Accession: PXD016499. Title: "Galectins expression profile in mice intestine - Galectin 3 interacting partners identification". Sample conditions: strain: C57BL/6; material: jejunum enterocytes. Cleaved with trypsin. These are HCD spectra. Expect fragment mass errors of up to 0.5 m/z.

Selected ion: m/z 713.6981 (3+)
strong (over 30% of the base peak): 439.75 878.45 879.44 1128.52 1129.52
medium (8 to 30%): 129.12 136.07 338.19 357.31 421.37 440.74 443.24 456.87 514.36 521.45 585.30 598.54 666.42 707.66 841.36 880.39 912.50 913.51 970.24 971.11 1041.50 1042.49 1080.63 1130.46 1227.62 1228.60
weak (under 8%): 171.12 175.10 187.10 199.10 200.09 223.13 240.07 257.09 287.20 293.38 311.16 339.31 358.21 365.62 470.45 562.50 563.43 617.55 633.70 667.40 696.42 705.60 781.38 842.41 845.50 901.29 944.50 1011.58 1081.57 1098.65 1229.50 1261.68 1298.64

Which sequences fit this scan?
1. KVSGAAAQQAVSYPDNLTYR (0.99)

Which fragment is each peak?
878.45	y7
1128.52	y9
879.44	y7 isotope
1129.52	y9 isotope
439.75	y7^2+
912.50	b10
456.87	b10^2+
136.07	immonium Y
421.37	b9^2+
666.42	y5
1041.50	y8
585.30	b7
1227.62	y10
913.51	b10 isotope
357.31	b8^2+
338.19	y2
521.45	y8^2+
1042.49	y8 isotope
1228.60	y10 isotope
841.36	b9
707.66	precursor-18^3+
514.36	b6
1080.63	b12-18
443.24	b5
781.38	y6
200.09	a2
1098.65	b12
667.40	y5 isotope
842.41	b9 isotope
1011.58	b11
1298.64	y11
1261.68	b13
175.10	y1
293.38	b7^2+
287.20	a3
696.42	b8-17

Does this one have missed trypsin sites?
The sequence shows 1: after K1.

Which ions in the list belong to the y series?
y1, y2, y5, y6, y7, y8, y9, y10 and y11.

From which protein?
Diacylglycerol O-acyltransferase 1 (Dgat1, Q9Z2A7), residues 242 to 261.